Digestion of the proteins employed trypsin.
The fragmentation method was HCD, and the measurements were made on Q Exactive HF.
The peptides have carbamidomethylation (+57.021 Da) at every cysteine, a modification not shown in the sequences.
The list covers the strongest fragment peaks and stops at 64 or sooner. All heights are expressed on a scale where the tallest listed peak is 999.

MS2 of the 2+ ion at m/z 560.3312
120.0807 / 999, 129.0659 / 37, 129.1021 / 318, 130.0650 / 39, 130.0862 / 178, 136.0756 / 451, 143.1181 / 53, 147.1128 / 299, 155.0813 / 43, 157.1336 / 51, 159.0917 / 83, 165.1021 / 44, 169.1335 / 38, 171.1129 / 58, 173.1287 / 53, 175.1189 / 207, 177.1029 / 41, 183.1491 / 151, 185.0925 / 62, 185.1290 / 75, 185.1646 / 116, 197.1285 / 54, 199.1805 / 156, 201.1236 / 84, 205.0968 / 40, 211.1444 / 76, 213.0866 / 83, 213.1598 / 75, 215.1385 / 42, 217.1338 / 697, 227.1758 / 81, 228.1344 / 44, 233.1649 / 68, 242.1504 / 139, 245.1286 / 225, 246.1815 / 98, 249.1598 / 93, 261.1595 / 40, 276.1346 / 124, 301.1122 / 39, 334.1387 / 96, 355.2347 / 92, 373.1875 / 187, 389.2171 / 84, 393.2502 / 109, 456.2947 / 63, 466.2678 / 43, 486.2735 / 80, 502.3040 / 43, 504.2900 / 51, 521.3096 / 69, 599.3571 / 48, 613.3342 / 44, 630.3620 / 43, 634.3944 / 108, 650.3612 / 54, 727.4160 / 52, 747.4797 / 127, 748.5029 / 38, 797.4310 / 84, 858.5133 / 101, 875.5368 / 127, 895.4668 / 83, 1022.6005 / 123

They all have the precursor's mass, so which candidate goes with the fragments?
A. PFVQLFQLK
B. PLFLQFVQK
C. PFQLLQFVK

Choose C, PFQLLQFVK. Matched b and y ions per candidate: 4 for A, 6 for B and 14 for C.

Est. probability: 0.99
Peaks accounted for: y1 = 147.1128, y2 = 246.1815, y3 = 393.2502, y4 = 521.3096, y4++ = 261.1595, y5 = 634.3944, y6 = 747.4797, y7 = 875.5368, y8 = 1022.6005, b2 = 245.1286, b3 = 373.1875, b4 = 486.2735, b5 = 599.3571, b6 = 727.4160, y1-H2O = 129.1021, y1-NH3 = 130.0862, y7-NH3 = 858.5133, a2 = 217.1338, internal-LL-CO = 199.1805, internal-LL = 227.1758, internal-QL = 242.1504, internal-FQ = 276.1346, internal-QLL = 355.2347, internal-FQL = 389.2171, internal-FQLL = 502.3040, imm(F) = 120.0807